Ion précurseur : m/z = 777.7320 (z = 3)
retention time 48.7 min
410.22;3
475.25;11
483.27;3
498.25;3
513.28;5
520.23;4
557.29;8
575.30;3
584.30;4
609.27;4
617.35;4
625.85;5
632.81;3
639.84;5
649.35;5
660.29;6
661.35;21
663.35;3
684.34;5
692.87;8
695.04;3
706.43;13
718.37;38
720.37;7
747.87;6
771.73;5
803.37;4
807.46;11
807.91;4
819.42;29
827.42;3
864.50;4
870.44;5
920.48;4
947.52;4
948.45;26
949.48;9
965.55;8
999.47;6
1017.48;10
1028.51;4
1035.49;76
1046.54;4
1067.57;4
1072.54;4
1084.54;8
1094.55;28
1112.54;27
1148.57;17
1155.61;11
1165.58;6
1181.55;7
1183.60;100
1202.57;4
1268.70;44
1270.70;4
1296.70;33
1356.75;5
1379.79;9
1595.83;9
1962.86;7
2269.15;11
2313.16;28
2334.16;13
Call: VGILHSVTGTM(ox)AISETGSVQAEK
Probability: 99%
Alternatives: n/a
Modified residues: oxidation on M11
Formula: C98H167N27O36S
Theoretical neutral mass: 2330.1788 Da
Error: -2.0 ppm
Backbone bonds with an ion: 12 of 22
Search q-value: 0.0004
Measured neutral mass: 2330.174 Da
Peak annotations:
| m/z | ion |
|---|---|
| 410.22 | y(8)++ |
| 475.25 | y(4)+ |
| 483.27 | b(10)++ |
| 557.29 | y(5)-NH3+ |
| 639.84 | b(13)-H2O++ |
| 661.35 | y(6)+ |
| 706.43 | b(7)+ |
| 718.37 | y(7)+ |
| 747.87 | b(15)-H2O++ |
| 771.73 | p-H2O+++ |
| 807.46 | b(8)+ |
| 819.42 | y(8)+ |
| 864.50 | b(9)+ |
| 870.44 | b(18)-H2O++ |
| 947.52 | b(10)-H2O+ |
| 948.45 | y(9)+ |
| 965.55 | b(10)+ |
| 1017.48 | y(10)-H2O+ |
| 1028.51 | b(21)++ |
| 1035.49 | y(10)+ |
| 1084.54 | b(22)-NH3++ |
| 1094.55 | b(11)-H2O+ |
| 1148.57 | y(11)+ |
| 1155.61 | a(12)+ |
| 1183.60 | b(12)+ |
| 1202.57 | y(12)-NH3+ |
| 1268.70 | a(13)+ |
| 1296.70 | b(13)+ |
| 1595.83 | b(16)-H2O+ |

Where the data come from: Proteins were cut into peptides with trypsin. MS/MS acquired on timsTOF Pro.